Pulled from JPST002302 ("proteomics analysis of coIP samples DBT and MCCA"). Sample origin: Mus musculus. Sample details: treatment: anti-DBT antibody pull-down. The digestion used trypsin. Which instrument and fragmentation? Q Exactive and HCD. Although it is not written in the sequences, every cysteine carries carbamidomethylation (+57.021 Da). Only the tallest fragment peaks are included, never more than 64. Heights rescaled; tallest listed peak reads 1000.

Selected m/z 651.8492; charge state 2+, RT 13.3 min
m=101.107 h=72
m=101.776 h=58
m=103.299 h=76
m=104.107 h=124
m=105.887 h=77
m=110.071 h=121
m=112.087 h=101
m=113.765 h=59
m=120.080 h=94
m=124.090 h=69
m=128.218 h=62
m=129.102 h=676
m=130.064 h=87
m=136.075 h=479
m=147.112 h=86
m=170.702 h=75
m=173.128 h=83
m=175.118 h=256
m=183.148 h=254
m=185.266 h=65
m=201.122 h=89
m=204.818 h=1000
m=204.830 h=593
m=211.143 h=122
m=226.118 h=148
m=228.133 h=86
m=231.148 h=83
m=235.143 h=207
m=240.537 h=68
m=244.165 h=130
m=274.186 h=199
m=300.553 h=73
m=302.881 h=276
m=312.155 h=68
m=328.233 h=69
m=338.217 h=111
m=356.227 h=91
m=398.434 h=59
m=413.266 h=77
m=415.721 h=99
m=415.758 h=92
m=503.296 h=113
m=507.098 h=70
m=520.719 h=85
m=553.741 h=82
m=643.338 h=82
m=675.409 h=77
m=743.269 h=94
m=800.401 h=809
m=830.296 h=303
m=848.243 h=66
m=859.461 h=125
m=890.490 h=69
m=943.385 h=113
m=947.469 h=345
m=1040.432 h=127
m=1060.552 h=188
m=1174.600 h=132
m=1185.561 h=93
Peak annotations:
- 101.107: a1
- 110.071: immonium H
- 112.087: immonium R-NH3
- 120.080: immonium F
- 136.075: immonium Y
- 175.118: y1
- 226.118: b2-NH3
- 274.186: y2
- 328.233: a3
- 338.217: b3-H2O
- 356.227: b3
- 503.296: b4
- 643.338: precursor-NH3++
- 800.401: y6
- 947.469: y7
- 1060.552: y8
- 1174.600: y9
Peptide: KNIFPYHEVR
Estimated confidence: 0.99
Next best: n/a
PTMs: none
Formula: C61H91N17O15
Precursor mass error: -3.2 ppm
Intensity explained: 35%
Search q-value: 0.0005
Protein's organism: Mus musculus
Order taken from the database: P5-E8